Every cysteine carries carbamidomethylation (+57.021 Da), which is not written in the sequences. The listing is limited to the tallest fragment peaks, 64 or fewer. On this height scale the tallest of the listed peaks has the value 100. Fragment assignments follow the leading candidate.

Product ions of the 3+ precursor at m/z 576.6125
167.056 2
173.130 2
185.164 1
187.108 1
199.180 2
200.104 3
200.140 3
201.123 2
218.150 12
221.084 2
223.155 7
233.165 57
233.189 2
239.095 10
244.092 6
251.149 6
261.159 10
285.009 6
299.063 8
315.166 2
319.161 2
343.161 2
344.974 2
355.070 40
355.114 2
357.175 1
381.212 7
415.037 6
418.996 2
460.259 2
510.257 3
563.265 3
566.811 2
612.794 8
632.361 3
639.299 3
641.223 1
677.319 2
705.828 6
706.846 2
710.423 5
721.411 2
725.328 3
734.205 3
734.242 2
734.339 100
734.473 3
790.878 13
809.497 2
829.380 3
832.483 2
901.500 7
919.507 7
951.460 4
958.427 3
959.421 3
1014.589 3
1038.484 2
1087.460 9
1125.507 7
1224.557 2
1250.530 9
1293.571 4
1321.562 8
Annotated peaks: 218.15 [y2], 381.21 [y3], 510.26 [y4], 639.30 [y5], 1038.48 [y9], 1125.51 [y10], 563.27 [y10(2+)], 612.79 [y11(2+)], 677.32 [y12(2+)], 705.83 [y13(2+)], 734.34 [y14(2+)], 790.88 [y15(2+)], 261.16 [b2], 200.14 [y2-18], 201.12 [y2-17], 725.33 [y14-18(2+)], 233.17 [a2], 187.11 [internal-VS], 244.09 [internal-GGE], 315.17 [internal-VSGA], 343.16 [internal-GGEV], 357.18 [internal-LGGE]
Proposed peptides:
1. FLGGEVSGARDEEYAK	very high
Mods: none; Molecular formula: C75H114N20O27; Mass error: -0.3 ppm; Bond coverage: 11 of 15; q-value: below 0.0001; Protein: Methionine--tRNA ligase (metG, O67298); Location: 365-380; Taxon: Aquifex aeolicus; Residues the ladder does not order: G8-D11, A15-K16

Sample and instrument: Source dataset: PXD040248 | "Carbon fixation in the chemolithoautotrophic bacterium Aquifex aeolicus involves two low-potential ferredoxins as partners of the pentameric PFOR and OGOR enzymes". In terms of species, the sample is from Aquifex aeolicus. Sample details: strain: VF5; material: cells; medium: SME mineral medium with H2/CO2 and thiosulfate; time: late exponential phase; extract: soluble fraction. Protease: trypsin. Recorded with HCD fragmentation (instrument: Q Exactive).